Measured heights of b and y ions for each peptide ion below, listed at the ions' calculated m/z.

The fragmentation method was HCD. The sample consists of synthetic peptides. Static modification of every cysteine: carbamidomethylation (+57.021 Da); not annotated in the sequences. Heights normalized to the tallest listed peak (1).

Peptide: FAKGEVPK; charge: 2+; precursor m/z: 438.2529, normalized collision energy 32
147.113	0.220 [y1]
219.113	0.140 [b2]
244.166	1.000 [y2]
329.200	0.300 [y6(2+)]
343.234	0.100 [y3]
347.208	0.040 [b3]
364.719	0.190 [y7(2+)]
404.229	0.030 [b4]
472.277	0.020 [y4]
529.298	0.380 [y5]
533.272	0.170 [b5]
632.340	0.370 [b6]
657.393	0.330 [y6]
728.430	0.160 [y7]

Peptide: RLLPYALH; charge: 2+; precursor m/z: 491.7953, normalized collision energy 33
156.077	1.000 [y1]
240.668	0.020 [b4(2+)]
269.161	0.120 [y2]
270.192	0.010 [b2]
340.198	0.030 [y3]
383.277	0.080 [b3]
480.329	0.010 [b4]
600.314	0.030 [y5]
643.393	0.140 [b5]
714.430	0.360 [b6]
827.514	0.320 [b7]

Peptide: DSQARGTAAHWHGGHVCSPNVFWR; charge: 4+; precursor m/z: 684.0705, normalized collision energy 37
175.119	0.310 [y1]
361.198	0.110 [y2]
409.719	0.090 [y6(2+)]
498.236	0.230 [b10(2+)]
508.267	0.280 [y3]
523.907	0.120 [b15(3+)]
580.272	0.070 [y14(3+)]
591.276	0.080 [b11(2+)]
607.335	0.230 [y4]
659.805	0.200 [b12(2+)]
679.825	0.060 [y11(2+)]
688.316	0.150 [b13(2+)]
708.336	0.110 [y12(2+)]
716.827	0.430 [b14(2+)]
721.378	0.280 [y5]
776.865	0.100 [y13(2+)]
785.356	0.510 [b15(2+)]
787.369	0.180 [b8]
818.431	1.000 [y6]
834.891	0.080 [b16(2+)]
858.406	0.790 [b9]
869.905	0.090 [y14(2+)]
905.463	0.490 [y7]
995.465	0.410 [b10]
1065.493	0.620 [y8]
1164.562	0.160 [y9]
1181.545	0.170 [b11]
1318.604	0.100 [b12]
1375.625	0.050 [b13]
1415.664	0.100 [y12]

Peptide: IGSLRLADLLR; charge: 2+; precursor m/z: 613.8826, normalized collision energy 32
171.113	0.040 [b2]
175.119	0.600 [y1]
258.145	0.050 [b3]
288.203	0.030 [y2]
401.287	1.000 [y3]
413.743	0.030 [b8(2+)]
428.772	0.020 [y7(2+)]
470.285	0.020 [b9(2+)]
485.314	0.030 [y8(2+)]
516.314	0.040 [y4]
527.330	0.070 [b5]
528.830	0.020 [y9(2+)]
557.341	0.020 [y10(2+)]
587.351	0.080 [y5]
640.414	0.010 [b6]
700.435	0.130 [y6]
711.451	0.030 [b7]
826.478	0.820 [b8]
939.562	0.150 [b9]
1052.646	0.170 [b10]

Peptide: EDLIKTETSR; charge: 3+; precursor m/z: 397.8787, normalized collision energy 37
175.119	0.230 [y1]
245.077	0.040 [b2]
262.151	0.160 [y2]
361.196	0.150 [y6(2+)]
363.199	0.380 [y3]
417.738	0.010 [y7(2+)]
492.241	0.290 [y4]
593.289	1.000 [y5]
721.384	0.310 [y6]
834.468	0.040 [y7]

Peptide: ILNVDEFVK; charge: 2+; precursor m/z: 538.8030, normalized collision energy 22
147.113	0.040 [y1]
227.175	0.470 [b2]
341.218	0.100 [b3]
393.250	0.010 [y3]
425.719	0.030 [y7(2+)]
440.287	0.040 [b4]
482.261	0.070 [y8(2+)]
522.292	0.020 [y4]
637.319	0.140 [y5]
736.388	0.130 [y6]
850.430	1.000 [y7]
930.493	0.010 [b8]
963.515	0.160 [y8]

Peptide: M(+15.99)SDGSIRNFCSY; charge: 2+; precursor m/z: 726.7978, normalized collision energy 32
182.081	0.790 [y1]
235.075	0.840 [b2]
269.113	0.960 [y2]
350.102	0.330 [b3]
382.174	0.010 [b7(2+)]
407.123	0.130 [b4]
429.144	0.360 [y3]
439.195	0.180 [b8(2+)]
494.155	0.080 [b5]
512.729	0.210 [b9(2+)]
576.212	0.020 [y4]
592.745	0.050 [b10(2+)]
607.239	0.010 [b6]
636.261	0.020 [b11(2+)]
690.255	0.010 [y5]
763.340	0.160 [b7]
846.356	0.580 [y6]
877.383	0.290 [b8]
959.440	0.330 [y7]
1024.452	0.410 [b9]
1046.472	0.290 [y8]
1103.494	1.000 [y9]
1184.482	0.210 [b10]
1218.521	0.680 [y10]
1271.514	0.060 [b11]
1305.553	0.390 [y11]